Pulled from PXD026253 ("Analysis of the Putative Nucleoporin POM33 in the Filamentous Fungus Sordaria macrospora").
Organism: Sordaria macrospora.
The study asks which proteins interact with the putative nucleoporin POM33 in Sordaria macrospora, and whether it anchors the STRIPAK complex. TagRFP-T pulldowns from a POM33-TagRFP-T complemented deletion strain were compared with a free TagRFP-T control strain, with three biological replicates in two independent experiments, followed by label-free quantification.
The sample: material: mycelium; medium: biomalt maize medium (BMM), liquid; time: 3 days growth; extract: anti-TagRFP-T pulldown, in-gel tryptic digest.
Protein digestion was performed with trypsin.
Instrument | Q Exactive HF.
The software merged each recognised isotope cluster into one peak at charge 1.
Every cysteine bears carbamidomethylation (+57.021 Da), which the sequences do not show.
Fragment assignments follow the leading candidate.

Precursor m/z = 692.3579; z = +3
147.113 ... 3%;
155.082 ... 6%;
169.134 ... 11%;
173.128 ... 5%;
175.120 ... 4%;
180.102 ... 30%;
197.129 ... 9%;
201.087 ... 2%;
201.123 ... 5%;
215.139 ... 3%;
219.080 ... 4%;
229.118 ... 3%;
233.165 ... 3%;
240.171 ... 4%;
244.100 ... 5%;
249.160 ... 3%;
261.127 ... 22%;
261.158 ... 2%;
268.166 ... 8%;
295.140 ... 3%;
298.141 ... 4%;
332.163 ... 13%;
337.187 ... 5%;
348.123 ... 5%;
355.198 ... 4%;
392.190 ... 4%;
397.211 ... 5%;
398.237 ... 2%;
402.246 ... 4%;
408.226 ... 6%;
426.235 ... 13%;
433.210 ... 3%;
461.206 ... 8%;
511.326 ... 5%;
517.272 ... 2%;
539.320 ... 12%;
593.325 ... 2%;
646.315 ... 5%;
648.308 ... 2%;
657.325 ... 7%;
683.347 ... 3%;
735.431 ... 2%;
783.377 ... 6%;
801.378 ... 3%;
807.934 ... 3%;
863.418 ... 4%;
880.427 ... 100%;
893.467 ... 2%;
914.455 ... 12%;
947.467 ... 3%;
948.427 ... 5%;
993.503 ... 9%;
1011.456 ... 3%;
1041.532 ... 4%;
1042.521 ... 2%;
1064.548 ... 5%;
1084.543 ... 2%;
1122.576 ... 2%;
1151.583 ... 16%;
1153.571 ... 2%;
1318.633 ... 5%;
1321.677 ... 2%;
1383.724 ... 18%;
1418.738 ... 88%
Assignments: internal PG 155.08, internal IS-CO 173.13, y1 175.12, b2-CH4SO 197.13, internal AE 201.09, internal IS 201.12, internal M[Oxidation]A 219.08, b2 261.13, b3-CH4SO 268.17, internal AEP 298.14, b3 332.16, internal M[Oxidation]AE 348.12, internal PGIS 355.20, y6^2+ 392.19, b4-CH4SO 397.21, y3 402.25, internal PGISA 426.24, a4 433.21, b4 461.21, y4 517.27, internal PGISAI 539.32, b6-CH4SO 593.33, y5 646.32, b6 657.33, y6 783.38, y15^2+ 807.93, y7 880.43, y8 993.50, y9 1064.55, y10 1151.58, y12 1321.68, y13 1418.74
Rank 1: LM[Oxidation]AEPVPGISAIPHEDNLR - 99%
PTMs: oxidation on M2; Precursor error: +0.1 ppm; Share of listed intensity explained: 71%; Bond coverage: 14 of 18; Protein: E2 ubiquitin-conjugating enzyme (SMACR_05013, A0A8S9A2P7); Taxon: Sordaria macrospora; Precursor neutral mass: 2074.052 Da; Order taken from the database: L1-M2, P5-V6, G8-I9, N17-L18